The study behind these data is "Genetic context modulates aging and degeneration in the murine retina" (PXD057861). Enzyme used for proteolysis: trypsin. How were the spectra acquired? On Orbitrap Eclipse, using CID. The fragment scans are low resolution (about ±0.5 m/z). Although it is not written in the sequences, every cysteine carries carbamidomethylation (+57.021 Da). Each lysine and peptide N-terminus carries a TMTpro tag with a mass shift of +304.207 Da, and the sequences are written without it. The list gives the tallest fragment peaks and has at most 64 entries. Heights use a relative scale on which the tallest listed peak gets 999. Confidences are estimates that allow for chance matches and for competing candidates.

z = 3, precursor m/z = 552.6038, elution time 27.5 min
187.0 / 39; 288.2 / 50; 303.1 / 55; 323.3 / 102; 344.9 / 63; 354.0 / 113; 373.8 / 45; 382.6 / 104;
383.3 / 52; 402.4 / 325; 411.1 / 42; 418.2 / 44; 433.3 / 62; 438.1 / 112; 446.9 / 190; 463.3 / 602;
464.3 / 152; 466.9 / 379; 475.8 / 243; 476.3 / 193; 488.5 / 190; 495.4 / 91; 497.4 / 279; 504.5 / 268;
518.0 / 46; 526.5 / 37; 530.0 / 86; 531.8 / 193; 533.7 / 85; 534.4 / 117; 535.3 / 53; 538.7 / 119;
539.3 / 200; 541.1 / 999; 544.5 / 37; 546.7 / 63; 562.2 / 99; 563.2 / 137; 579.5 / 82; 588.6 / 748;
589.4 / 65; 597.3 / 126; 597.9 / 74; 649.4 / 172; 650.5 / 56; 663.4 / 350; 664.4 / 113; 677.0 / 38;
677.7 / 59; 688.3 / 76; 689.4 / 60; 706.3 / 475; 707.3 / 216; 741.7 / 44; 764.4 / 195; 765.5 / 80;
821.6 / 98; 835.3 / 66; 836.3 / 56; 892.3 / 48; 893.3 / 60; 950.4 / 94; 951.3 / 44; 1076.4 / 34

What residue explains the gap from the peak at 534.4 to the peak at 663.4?
The step is 129.0; glutamate (E) has residue mass 129.0 and matches it.

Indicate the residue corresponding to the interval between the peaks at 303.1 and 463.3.
A gap of 160.2 fits cysteine (C) with carbamidomethylation, residue mass 160.0.

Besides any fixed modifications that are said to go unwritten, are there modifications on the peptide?
No, nothing to report.

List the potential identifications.
QTETGEGSVCQR
Probability: 99%

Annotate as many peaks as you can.
b9-H2O(2+) at 588.6 | y3 at 463.3 | y6 at 706.3 | b6-H2O(2+) at 466.9 | b3 at 663.4 | y9(2+) at 497.4 | b7(2+) at 504.5 | b6(2+) at 475.8 | y6 13C at 707.3 | b4 at 764.4 | y8(2+) at 446.9 | y5 at 649.4 | y3 13C at 464.3 | b9(2+) at 597.3 | b2 at 534.4 | b3 13C at 664.4 | y6(2+) at 354.0 | y4 or y10(2+) at 562.2 | b5 at 821.6 | b6 at 950.4 | b7-H2O(2+) at 495.4 | b4 13C at 765.5 | y6-H2O at 688.3 | y7 at 835.3 | b1 at 433.3 | y5 13C at 650.5 | y2 at 303.1 | b2 13C at 535.3 | y7(2+) at 418.2 | b6 13C at 951.3

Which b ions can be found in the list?
b1, b2, b3, b4, b5, b6, b7 and b9.

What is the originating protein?
MAP kinase-activating death domain protein (Madd, Q80U28), residues 754 to 765.